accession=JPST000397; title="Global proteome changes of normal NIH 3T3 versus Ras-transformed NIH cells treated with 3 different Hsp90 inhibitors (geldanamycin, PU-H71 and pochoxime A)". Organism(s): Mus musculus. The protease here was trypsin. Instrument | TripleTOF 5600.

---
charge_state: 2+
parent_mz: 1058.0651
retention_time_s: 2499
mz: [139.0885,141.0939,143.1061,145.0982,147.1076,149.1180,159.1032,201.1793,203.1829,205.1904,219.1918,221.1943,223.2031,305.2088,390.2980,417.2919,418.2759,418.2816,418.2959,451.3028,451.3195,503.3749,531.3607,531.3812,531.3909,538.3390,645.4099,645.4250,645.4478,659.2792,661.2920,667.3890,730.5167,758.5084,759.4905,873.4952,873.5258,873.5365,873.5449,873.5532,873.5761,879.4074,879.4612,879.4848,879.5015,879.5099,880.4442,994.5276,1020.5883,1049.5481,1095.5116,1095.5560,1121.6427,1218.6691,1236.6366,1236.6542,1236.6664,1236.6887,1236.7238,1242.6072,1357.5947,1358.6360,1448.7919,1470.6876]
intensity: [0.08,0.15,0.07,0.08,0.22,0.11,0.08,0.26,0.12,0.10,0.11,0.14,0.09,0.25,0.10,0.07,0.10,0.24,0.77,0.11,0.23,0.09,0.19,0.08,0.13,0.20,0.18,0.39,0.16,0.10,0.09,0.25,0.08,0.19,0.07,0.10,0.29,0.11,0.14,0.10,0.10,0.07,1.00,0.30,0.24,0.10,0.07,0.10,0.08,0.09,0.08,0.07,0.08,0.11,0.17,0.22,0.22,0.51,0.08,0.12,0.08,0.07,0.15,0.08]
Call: [iTRAQ8plex]-LINIDFTDPDESK[iTRAQ8plex]
Confidence in the match: 99%
Competing matches: none
Modifications: an iTRAQ 8-plex tag on the N-terminus and an iTRAQ 8-plex tag on K13; Theoretical neutral mass: 2114.1357 Da; Error: -9.5 ppm; Backbone bonds with an ion: 10 of 12; Species: Mus musculus; Stretches of unproven order: P9-D10, E11-S12
Peak assignments: [(451.3195, "y1"), (667.3890, "y3"), (879.4612, "y5"), (1095.5560, "y7"), (1242.6072, "y8"), (418.2959, "b1"), (531.3812, "b2"), (645.4250, "b3"), (758.5084, "b4"), (873.5365, "b5"), (1020.5883, "b6"), (1121.6427, "b7"), (1236.6887, "b8"), (1218.6691, "b8-H2O"), (390.2980, "a1"), (730.5167, "a4"), (1049.5481, "prec-NH3++")]